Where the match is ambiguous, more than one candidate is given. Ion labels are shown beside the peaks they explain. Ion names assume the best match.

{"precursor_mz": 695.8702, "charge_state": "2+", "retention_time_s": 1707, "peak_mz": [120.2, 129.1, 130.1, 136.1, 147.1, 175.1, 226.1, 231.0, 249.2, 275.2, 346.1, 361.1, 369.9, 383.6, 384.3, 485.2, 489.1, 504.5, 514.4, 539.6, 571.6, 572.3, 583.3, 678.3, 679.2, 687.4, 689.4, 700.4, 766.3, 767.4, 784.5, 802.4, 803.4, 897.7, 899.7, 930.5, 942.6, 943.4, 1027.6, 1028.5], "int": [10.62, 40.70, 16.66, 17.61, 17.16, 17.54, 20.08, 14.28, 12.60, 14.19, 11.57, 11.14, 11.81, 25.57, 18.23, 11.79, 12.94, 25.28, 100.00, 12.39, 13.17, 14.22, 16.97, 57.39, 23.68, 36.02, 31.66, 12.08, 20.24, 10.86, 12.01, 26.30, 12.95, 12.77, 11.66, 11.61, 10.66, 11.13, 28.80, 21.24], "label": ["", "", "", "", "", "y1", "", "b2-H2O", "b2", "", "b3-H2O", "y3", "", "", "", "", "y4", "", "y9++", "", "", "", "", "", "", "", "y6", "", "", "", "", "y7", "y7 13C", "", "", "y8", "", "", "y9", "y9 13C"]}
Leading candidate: FTDPQISLKGER
Estimated confidence: near certain, 99%
Mods: none; Formula: C61H99N17O20; Error: +0.4 ppm; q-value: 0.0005; From protein: Superoxide dismutase [Cu-Zn] A (sod1-a, P13926); Taxon: Xenopus laevis; Residues the ladder does not order: F1-T2, S7-L8, G10-E11

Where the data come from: The sample was sourced from Xenopus laevis. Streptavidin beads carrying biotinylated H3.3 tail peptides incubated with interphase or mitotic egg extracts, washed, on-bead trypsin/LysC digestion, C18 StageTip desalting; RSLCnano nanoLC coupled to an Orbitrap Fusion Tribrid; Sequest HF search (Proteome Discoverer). Recorded for this sample: material: egg extract; extract: biotinylated H3.3 N-terminal tail peptide pull-down, streptavidin beads. Digestion of the proteins employed trypsin. These are HCD spectra. Low-resolution MS/MS; allow 0.5 m/z on fragment masses.